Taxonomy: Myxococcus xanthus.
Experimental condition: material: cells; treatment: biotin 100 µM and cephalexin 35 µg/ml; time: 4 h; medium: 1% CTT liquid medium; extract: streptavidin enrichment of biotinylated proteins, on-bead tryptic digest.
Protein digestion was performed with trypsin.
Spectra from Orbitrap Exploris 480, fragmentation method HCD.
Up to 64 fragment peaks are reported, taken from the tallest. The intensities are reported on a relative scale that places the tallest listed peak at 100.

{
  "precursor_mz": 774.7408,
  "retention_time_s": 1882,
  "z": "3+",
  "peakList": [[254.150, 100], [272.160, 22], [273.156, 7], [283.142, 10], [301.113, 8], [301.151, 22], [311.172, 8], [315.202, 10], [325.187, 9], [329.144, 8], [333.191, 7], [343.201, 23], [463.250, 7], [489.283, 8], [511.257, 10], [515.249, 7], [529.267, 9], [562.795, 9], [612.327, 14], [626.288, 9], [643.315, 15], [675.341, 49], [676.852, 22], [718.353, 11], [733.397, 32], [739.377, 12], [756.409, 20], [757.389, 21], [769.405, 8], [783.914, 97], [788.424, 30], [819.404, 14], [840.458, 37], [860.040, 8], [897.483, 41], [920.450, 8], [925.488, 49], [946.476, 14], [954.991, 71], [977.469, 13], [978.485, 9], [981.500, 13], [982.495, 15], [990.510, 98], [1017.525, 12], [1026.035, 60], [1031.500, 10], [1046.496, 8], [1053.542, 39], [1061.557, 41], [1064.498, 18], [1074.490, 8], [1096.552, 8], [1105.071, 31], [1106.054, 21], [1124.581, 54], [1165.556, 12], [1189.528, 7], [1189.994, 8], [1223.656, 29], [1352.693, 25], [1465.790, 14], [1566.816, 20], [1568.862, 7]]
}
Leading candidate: LSAAADNLTLEVAQHLGENTVR
Match confidence: 0.99
Modified residues: none | Matched intensity: 82% | Taxon: Myxococcus xanthus | Cleavage: one end was not made by the enzyme
Peak assignments: 254.15 b3-H2O, 272.16 b3, 301.11 int. ADN, 301.15 y5-NH3^2, 315.20 a4, 325.19 b4-H2O, 329.14 int. AAAD, 343.20 b4, 463.25 y8^2, 489.28 y4, 511.26 b6-H2O, 529.27 b6, 562.80 y10^2, 612.33 y11^2, 626.29 b7-NH3, 643.32 b7, 675.34 y6, 676.85 y12^2, 733.40 y13^2, 739.38 b8-NH3, 783.91 y14^2, 788.42 y7, 840.46 y15^2, 897.48 y16^2, 925.49 y8, 946.48 y17-NH3^2, 954.99 y17^2, 981.50 y18-H2O^2, 990.51 y18^2, 1017.53 y19-NH3^2, 1026.04 y19^2, 1053.54 y9, 1061.56 y20^2, 1096.55 y21-NH3^2, 1105.07 y21^2, 1124.58 y10, 1223.66 y11, 1352.69 y12, 1465.79 y13, 1566.82 y14